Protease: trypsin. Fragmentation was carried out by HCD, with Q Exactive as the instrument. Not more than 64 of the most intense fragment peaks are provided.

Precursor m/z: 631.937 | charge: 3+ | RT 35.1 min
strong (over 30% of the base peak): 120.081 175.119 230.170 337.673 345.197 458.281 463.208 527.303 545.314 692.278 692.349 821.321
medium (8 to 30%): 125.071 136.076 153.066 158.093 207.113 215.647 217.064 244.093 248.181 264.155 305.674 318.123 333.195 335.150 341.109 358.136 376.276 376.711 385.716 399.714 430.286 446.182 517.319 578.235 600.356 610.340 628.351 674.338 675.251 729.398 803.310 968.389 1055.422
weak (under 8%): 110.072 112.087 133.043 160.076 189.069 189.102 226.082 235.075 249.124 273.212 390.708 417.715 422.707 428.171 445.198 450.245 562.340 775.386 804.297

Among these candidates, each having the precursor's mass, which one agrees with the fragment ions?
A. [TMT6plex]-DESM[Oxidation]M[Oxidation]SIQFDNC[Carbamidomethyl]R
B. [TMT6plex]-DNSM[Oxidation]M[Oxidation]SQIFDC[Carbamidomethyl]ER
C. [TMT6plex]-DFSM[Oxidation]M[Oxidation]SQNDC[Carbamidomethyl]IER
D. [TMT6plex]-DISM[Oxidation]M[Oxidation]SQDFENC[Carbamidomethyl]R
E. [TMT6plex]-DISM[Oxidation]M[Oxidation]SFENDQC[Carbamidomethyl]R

[TMT6plex]-DISM[Oxidation]M[Oxidation]SFENDQC[Carbamidomethyl]R, listed as E.

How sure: 0.99
Matched peaks:
mz,ion
112.087,immonium R-17
120.081,immonium F
133.043,immonium C(cam)
158.093,y1-17
175.119,y1
217.064,int. SM[Oxidation]-18
226.082,int. EN-18
230.170,cleaved tag
235.075,int. SM[Oxidation]
244.093,int. EN
318.123,y2-17
335.150,y2
345.197,b1
358.136,int. NDQ
430.286,a2
445.198,y3-18
446.182,y3-17
458.281,b2
463.208,y3
517.319,a3
527.303,b3-18
545.314,b3
578.235,y4
628.351,b4-64
674.338,b4-18
675.251,y10^2
692.278,y5
692.349,b4
775.386,b5-64
803.310,y6-18
804.297,y6-17
821.321,y6
968.389,y7
1055.422,y8